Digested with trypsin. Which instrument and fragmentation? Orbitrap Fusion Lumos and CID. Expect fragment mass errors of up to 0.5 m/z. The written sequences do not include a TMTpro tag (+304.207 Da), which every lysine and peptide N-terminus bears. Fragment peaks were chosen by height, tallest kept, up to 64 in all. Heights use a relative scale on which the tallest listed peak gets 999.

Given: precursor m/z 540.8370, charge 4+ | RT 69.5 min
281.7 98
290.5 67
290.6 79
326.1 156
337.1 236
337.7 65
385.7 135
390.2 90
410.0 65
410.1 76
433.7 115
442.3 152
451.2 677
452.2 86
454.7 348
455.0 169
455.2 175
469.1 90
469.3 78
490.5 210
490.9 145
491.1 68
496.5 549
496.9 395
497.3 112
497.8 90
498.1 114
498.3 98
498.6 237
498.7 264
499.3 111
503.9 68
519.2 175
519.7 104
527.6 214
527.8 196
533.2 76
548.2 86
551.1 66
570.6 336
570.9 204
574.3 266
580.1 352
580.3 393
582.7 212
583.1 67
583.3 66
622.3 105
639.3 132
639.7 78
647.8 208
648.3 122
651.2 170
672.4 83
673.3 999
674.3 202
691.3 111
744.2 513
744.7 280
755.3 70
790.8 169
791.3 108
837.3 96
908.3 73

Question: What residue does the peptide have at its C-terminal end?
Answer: The residue is lysine (K).

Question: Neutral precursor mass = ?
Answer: Mass (neutral) 2159.319 Da, computed as (m/z − 1.00728) × 4.

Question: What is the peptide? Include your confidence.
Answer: VLGVPIIVQASQAEK
Posterior probability: 0.99
Runners-up: -

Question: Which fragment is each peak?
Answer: 451.2 (y1 +K); 580.3 (y2 +E); 290.6 (y2²⁺); 651.2 (y3 +A); 326.1 (y3²⁺); 390.2 (y4²⁺ +Q); 433.7 (y5²⁺ +S); 469.1 (y6²⁺ +A); 533.2 (y7²⁺ +Q); 582.7 (y8²⁺ +V); 744.2 (y11²⁺ +PII); 574.3 (b3 +VLG); 673.3 (b4 +V); 498.7 (b7²⁺ +PII); 548.2 (b8²⁺ +V); 647.8 (b10²⁺ +QA); 691.3 (b11²⁺ +S); 755.3 (b12²⁺ +Q); 790.8 (b13²⁺ +A); 452.2 (y1 iso1); 674.3 (b4 iso1)

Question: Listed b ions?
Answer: b3, b4, b7, b8, b10, b11, b12 and b13.

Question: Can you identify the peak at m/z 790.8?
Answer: m/z 790.8 is b13²⁺: the first 13 residues (VLGVPIIVQASQA), charge 2+.

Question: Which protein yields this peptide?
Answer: RNA-binding protein 39 (RBM39, Q14498), residues 218 to 232.

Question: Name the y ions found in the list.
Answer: y1, y2, y3, y4, y5, y6, y7, y8 and y11.